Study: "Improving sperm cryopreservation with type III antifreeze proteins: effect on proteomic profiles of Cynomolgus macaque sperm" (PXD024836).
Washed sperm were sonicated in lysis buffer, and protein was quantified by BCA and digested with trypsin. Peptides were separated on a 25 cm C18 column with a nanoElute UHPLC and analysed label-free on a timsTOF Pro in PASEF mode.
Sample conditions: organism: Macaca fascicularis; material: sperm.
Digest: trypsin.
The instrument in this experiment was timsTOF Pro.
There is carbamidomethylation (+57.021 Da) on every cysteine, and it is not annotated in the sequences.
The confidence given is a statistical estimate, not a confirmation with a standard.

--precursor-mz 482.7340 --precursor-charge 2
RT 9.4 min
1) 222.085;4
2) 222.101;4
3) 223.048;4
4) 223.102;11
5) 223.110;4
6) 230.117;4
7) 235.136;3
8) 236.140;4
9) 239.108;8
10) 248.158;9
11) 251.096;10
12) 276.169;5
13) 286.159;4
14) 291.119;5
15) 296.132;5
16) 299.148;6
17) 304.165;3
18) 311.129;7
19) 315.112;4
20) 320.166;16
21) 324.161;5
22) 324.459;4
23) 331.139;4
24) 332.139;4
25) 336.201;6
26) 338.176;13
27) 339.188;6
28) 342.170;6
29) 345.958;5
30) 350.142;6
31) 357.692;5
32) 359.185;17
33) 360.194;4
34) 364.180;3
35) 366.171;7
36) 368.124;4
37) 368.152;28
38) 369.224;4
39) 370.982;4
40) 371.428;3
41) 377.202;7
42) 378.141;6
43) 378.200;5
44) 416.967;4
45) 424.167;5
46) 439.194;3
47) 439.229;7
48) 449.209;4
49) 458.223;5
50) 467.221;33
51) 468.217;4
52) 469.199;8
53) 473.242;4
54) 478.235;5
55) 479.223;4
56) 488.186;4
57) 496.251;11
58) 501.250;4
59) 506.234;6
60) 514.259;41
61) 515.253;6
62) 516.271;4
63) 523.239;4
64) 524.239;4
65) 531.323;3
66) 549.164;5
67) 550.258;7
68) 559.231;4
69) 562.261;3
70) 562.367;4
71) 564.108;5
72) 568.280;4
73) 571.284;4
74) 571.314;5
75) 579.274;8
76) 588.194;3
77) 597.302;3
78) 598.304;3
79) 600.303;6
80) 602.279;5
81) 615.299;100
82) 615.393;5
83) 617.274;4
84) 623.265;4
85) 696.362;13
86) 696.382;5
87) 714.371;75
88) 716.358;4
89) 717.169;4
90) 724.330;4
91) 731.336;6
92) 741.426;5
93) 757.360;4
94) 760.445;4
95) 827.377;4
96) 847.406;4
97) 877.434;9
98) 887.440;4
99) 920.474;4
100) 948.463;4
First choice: SYVTHETK [99%]
Molecular formula: C42H65N11O15 | Monoisotopic mass: 963.4662 Da | Intensity explained: 50% | Cleavages seen: 6 of 7 | Cleavage: one end was not made by the enzyme
Marked peaks: 615.299 -> y5 | 714.371 -> y6 | 514.259 -> y4 | 467.221 -> int VTHE | 368.152 -> int THE | 359.185 -> y3-H2O | 696.362 -> y6-H2O | 496.251 -> y4-H2O | 251.096 -> b2 | 877.434 -> y7 | 248.158 -> y2 | 469.199 -> int THET | 439.229 -> y7 2+ | 377.202 -> y3 | 350.142 -> int THE-H2O | 299.148 -> y5-H2O 2+ | 357.692 -> y6 2+ | 223.110 -> a2 | 597.302 -> y5-H2O